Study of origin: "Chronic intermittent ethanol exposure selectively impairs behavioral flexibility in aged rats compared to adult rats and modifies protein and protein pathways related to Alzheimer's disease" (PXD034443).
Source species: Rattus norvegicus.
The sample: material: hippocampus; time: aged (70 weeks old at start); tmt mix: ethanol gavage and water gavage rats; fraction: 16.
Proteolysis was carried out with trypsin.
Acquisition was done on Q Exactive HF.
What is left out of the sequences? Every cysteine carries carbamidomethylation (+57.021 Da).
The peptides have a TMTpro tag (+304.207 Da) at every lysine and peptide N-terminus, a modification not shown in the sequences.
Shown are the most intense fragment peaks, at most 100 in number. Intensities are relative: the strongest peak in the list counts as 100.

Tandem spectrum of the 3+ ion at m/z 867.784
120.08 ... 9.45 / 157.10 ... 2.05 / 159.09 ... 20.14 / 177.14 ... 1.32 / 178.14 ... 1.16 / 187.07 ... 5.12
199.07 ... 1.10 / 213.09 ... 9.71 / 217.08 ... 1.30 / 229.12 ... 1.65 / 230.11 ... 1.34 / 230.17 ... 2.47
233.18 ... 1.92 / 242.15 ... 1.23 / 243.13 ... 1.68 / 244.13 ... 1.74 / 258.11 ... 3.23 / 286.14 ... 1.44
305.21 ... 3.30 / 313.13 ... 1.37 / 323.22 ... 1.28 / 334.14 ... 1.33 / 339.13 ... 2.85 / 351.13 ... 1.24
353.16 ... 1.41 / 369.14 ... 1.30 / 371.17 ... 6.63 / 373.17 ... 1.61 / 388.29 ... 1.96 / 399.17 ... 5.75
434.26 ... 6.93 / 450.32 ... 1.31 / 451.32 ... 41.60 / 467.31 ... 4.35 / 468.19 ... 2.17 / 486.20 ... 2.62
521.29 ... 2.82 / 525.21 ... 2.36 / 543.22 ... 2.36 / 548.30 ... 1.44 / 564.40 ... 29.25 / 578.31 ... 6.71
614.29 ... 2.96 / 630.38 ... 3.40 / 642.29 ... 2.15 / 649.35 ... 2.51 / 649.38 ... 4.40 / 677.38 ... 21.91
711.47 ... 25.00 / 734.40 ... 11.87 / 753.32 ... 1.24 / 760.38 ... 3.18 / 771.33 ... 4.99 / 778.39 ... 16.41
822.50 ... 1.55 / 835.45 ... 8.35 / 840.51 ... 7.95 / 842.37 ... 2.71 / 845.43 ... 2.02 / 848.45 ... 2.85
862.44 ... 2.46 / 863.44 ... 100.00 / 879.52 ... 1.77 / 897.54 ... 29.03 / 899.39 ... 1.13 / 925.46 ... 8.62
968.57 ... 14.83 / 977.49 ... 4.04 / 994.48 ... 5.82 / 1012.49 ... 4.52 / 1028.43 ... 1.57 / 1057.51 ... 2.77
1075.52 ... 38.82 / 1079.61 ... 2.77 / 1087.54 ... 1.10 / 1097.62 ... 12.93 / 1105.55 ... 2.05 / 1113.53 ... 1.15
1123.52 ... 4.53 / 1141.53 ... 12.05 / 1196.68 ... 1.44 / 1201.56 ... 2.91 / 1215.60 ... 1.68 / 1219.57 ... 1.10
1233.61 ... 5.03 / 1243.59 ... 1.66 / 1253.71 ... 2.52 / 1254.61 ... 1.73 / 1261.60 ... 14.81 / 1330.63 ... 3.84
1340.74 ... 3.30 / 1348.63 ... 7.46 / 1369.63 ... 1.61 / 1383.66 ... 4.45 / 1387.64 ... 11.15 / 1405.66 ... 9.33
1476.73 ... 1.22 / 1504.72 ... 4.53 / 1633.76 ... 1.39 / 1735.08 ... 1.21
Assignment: ESGVGEPDWSGVEAGEFLK
Confidence: secure, 99%
PTMs: only the fixed ones
Taxon: Rattus norvegicus
Order not shown by the fragments: P7-D8
Fragment assignments: 451.32 (y1); 564.40 (y2); 711.47 (y3); 840.51 (y4); 897.54 (y5); 968.57 (y6); 1097.62 (y7); 1196.68 (y8); 1253.71 (y9); 1340.74 (y10); 434.26 (b1); 521.29 (b2); 578.31 (b3); 677.38 (b4); 734.40 (b5); 863.44 (b6); 1075.52 (b8); 1261.60 (b9); 1348.63 (b10); 1405.66 (b11); 1504.72 (b12); 1633.76 (b13); 822.50 (y4-H2O); 879.52 (y5-H2O); 1079.61 (y7-H2O); 845.43 (b6-H2O); 1057.51 (b8-H2O); 1243.59 (b9-H2O); 1330.63 (b10-H2O); 1387.64 (b11-H2O); 649.38 (a4); 835.45 (a6); 1233.61 (a9); 1476.73 (a12); 157.10 (int(GV)); 187.07 (int(GE)); 213.09 (int(PD)); 229.12 (int(VE)); 244.13 (int(SGV)); 258.11 (int(EAG)); 286.14 (int(VGE)); 334.14 (int(GEF)); 373.17 (int(SGVE)); 399.17 (int(PDW)); 486.20 (int(PDWS)); 543.22 (int(PDWSG)); 642.29 (int(PDWSGV)); 120.08 (imm. F); 159.09 (imm. W); 305.21 (whole tag)